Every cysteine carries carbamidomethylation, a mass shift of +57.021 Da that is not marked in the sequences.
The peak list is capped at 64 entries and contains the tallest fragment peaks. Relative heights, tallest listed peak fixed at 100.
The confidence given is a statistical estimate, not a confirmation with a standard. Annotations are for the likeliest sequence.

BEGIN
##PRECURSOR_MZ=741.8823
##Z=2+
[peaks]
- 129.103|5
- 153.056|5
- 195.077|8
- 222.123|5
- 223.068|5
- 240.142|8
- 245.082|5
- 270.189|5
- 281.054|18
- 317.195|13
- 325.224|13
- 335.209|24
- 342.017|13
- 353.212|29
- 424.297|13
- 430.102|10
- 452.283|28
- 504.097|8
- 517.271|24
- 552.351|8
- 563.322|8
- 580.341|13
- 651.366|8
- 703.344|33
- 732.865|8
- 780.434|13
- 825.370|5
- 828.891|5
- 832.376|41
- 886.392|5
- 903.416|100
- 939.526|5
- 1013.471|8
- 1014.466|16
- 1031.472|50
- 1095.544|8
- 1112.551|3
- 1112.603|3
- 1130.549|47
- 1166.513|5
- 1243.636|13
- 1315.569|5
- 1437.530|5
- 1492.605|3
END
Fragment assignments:
222.123	b2-H2O
317.195	y3
325.224	a3
335.209	b3-H2O
353.212	b3
452.283	b4
517.271	y5
552.351	a5
563.322	b5-NH3
580.341	b5
703.344	y7
732.865	prec-H2O²⁺
780.434	b7
832.376	y8
886.392	y9-NH3
903.416	y9
1013.471	y10-H2O
1014.466	y10-NH3
1031.472	y10
1112.551	y11-H2O
1130.549	y11
1243.636	y12
Proposed sequence: [Gln->pyro-Glu]-QKIVQAEGEAEAAR (0.99)
Modified residues: cyclisation to pyroglutamate on the N-terminus; Elemental formula: C62H103N19O23; Calculated monoisotopic mass: 1481.7474 Da; Precursor mass error: +1.8 ppm; Bond coverage: 8 of 13; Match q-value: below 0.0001; Observed mass: 1481.750 Da; Residues whose order the peaks leave open: Q1-K2, G8-E9, A10-E11, A12-R14

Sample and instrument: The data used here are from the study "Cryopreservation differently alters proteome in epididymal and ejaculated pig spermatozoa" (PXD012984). The specimen is from Sus scrofa domesticus. Recorded for this sample: material: spermatozoa. Digestion: trypsin. MS used: TripleTOF 5600.